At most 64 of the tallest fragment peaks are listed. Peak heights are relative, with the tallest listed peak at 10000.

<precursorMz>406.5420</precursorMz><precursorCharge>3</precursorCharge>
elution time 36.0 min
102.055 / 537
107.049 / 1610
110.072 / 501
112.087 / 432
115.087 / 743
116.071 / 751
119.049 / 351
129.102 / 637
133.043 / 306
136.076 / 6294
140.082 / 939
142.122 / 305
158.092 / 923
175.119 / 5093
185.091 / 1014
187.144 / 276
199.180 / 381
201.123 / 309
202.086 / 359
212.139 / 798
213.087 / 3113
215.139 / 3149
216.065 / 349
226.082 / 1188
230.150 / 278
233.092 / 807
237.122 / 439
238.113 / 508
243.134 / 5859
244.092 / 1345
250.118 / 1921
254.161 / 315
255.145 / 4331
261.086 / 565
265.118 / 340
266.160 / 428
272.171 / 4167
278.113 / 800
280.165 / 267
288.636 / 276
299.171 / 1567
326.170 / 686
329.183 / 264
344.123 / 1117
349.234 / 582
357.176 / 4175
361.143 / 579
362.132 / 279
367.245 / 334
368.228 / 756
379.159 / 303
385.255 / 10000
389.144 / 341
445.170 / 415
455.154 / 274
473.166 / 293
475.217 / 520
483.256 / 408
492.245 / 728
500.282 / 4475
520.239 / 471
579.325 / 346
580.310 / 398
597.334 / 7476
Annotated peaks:
175.12  y(1) +R
272.17  y(2) +P
385.26  y(3) +L
500.28  y(4) +D
597.33  y(5) +P
299.17  y(5)++
243.13  b(2) +IE
357.18  b(3) +N
520.24  b(4) +Y
158.09  y(1)-NH3
254.16  y(2)-H2O
255.15  y(2)-NH3
367.25  y(3)-H2O
368.23  y(3)-NH3
483.26  y(4)-NH3
579.33  y(5)-H2O
580.31  y(5)-NH3
215.14  a(2)
329.18  a(3)
492.25  a(4)
185.09  internal PD-CO
213.09  internal PD
226.08  internal EN-H2O
237.12  internal YT-CO
244.09  internal EN
250.12  internal NY-CO
265.12  internal YT
278.11  internal NY
326.17  internal PDL
379.16  internal NYT
102.06  immonium E
112.09  immonium R-NH3
136.08  immonium Y
Call: IENYTPDLPR
Match confidence: confident, 99%
PTMs: none; Monoisotopic mass: 1216.6088 Da; Error: -3.8 ppm; Backbone bonds with an ion: 8 of 9; From protein: Interstitial collagenase (MMP1, P03956); Species: Homo sapiens

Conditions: organism=Homo sapiens. Recorded for this sample: strain: HUVEC (primary human umbilical vein endothelial cells); treatment: untreated; method: shotgun LC-MS/MS, Q Exactive. Protease used: trypsin. Fragmentation | HCD.